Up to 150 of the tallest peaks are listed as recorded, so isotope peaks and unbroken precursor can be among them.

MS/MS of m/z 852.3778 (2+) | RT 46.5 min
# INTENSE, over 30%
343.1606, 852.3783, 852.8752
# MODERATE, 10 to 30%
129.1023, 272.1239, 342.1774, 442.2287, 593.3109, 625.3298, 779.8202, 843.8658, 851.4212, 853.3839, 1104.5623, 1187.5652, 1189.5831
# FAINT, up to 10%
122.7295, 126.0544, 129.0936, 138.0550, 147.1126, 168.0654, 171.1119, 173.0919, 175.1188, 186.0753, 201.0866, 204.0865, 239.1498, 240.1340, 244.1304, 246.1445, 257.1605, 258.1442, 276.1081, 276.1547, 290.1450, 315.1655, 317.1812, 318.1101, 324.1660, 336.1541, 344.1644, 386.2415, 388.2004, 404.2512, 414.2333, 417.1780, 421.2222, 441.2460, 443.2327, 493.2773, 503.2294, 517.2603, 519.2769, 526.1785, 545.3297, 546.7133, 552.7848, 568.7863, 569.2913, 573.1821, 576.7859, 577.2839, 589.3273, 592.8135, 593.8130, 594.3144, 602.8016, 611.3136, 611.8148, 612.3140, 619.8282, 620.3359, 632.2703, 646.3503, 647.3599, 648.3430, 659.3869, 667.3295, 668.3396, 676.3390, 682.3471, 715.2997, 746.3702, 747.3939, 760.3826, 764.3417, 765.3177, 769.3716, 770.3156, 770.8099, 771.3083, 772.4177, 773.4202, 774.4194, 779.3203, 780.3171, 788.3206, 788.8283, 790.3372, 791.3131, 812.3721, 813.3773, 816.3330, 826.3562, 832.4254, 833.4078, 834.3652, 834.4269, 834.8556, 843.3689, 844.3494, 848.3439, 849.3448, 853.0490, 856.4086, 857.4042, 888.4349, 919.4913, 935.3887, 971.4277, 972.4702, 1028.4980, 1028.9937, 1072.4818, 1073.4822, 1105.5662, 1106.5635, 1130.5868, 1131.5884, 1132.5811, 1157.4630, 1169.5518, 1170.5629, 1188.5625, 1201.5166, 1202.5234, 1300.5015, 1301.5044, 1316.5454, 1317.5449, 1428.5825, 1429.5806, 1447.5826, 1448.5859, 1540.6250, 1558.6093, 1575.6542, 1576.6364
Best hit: KQMDETDSSYDKEK - near certain
Chemical formula: C69H110N18O30S
Calculated mass: 1702.7356 Da
Share of listed intensity explained: 51%
Bonds covered: 13 of 13
Measured neutral mass: 1702.741 Da
Interpreted peaks: 852.3783: parent(2+), 852.8752: parent(2+)+i, 853.3839: parent(2+)+2i, 843.8658: parent-NH3(2+), 129.1023: y1-H2O, 779.8202: y13-NH3(2+), 1447.5826: y12, 779.3203: b13(2+), 843.3689: parent-H2O(2+), 856.4086: y7, 1300.5015: b11, 788.3206: y13(2+), 1448.5859: y12+i, 848.3439: b7, 240.1340: b2-NH3, 788.8283: y13(2+)+i, 404.2512: y3, 1201.5166: y10, 239.1498: b2-H2O, 1316.5454: y11, 1301.5044: b11+i, 503.2294: b4, 780.3171: y13-NH3(2+)+i, 1575.6542: y13, 276.1547: y2, 1072.4818: y9, 857.4042: y7+i, 257.1605: b2, 1428.5825: b12, 770.8099: b13-NH3(2+), 388.2004: b3, 258.1442: y2-H2O, 1429.5806: b12+i, 1202.5234: y10+i, 1317.5449: y11+i, 770.3156: b13-H2O(2+), 971.4277: y8, 849.3448: b7+i, 386.2415: y3-H2O, 769.3716: y6, 147.1126: y1, 1558.6093: y13-NH3, 1073.4822: y9+i, 715.2997: b6-H2O, 519.2769: y4, 771.3083: b13-NH3(2+)+i, 632.2703: b5, 935.3887: b8, 682.3471: y5, 1540.6250: b13-NH3

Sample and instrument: The sample: organism: Synechococcus; treatment: cyanophage infection. For digestion, trypsin was used. Instrument and fragmentation method: Q Exactive, HCD.